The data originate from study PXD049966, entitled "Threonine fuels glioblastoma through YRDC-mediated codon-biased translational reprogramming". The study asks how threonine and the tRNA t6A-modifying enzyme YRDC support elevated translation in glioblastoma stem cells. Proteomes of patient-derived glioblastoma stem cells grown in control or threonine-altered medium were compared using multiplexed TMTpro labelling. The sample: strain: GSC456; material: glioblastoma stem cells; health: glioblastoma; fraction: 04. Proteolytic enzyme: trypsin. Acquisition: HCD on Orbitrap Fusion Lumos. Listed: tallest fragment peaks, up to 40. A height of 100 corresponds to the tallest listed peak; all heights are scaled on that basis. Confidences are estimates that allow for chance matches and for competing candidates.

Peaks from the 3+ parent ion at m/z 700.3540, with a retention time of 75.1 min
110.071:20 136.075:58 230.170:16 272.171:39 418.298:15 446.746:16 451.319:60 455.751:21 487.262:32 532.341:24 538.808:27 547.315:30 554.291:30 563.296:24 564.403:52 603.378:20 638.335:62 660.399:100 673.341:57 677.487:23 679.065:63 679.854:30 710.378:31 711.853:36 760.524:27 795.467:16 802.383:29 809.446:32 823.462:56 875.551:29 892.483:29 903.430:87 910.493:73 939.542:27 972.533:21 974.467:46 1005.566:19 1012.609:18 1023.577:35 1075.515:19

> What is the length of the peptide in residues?
Its length is 16 residues.

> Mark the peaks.
136.08 Imm-Y
272.17 y2
418.30 b1
487.26 y4
532.34 b2
603.38 b3
660.40 b4
673.34 y5
795.47 a5
802.38 y6
823.46 b5
892.48 b6-H2O
903.43 y7
910.49 b6
974.47 y8
1075.52 y9

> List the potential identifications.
{"(tmtpro)-LNAGYSNTATEWSQPR": 0.99}

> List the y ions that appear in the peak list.
y2, y4, y5, y6, y7, y8 and y9.

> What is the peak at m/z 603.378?
The ion b3 accounts for m/z 603.378: the first 3 residues (LNA), charge 1+.

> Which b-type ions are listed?
b1, b2, b3, b4, b5 and b6.